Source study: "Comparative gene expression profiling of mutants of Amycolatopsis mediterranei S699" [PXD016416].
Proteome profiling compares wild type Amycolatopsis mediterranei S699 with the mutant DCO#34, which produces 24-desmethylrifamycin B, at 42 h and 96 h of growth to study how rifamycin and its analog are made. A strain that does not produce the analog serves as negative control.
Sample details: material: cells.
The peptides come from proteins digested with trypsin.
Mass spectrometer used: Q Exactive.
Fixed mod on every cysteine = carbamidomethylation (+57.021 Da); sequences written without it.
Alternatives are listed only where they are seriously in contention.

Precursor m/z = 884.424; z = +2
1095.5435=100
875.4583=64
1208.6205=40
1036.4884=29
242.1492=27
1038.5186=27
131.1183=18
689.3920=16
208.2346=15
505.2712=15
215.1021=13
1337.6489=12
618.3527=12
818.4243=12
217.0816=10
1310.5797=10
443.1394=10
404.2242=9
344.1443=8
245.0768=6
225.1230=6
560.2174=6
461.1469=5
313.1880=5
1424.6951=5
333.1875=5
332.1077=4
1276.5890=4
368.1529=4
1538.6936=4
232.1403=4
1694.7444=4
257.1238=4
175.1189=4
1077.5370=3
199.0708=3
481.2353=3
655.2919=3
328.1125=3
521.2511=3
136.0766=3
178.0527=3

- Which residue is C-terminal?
  The residue is arginine (R).

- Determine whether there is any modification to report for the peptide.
  The answer is no.

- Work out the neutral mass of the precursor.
  1766.833 Da, from (m/z − 1.00728) × 2.

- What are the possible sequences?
  VDESELGYGEALTATGR
Assignment confidence: confident

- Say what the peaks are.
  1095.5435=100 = y11
875.4583=64 = y9
1208.6205=40 = y12
1036.4884=29 = none
242.1492=27 = none
1038.5186=27 = y10
131.1183=18 = none
689.3920=16 = y7
208.2346=15 = none
505.2712=15 = y5
215.1021=13 = b2
1337.6489=12 = none
618.3527=12 = y6
818.4243=12 = y8
217.0816=10 = internal-ES
1310.5797=10 = none
443.1394=10 = none
404.2242=9 = y4
344.1443=8 = b3
245.0768=6 = internal-DE
225.1230=6 = none
560.2174=6 = b5
461.1469=5 = internal-DESE
313.1880=5 = none
1424.6951=5 = y14
333.1875=5 = y3
332.1077=4 = internal-DES
1276.5890=4 = none
368.1529=4 = none
1538.6936=4 = none
232.1403=4 = y2
1694.7444=4 = none
257.1238=4 = none
175.1189=4 = y1
1077.5370=3 = y11-18
199.0708=3 = internal-ES-18
481.2353=3 = none
655.2919=3 = b6-18
328.1125=3 = none
521.2511=3 = none
136.0766=3 = imm(Y)
178.0527=3 = none

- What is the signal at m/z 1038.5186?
  It is y10 at m/z 1038.5186: the last 10 residues (YGEALTATGR), charge 1+.

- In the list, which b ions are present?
  b2, b3 and b5.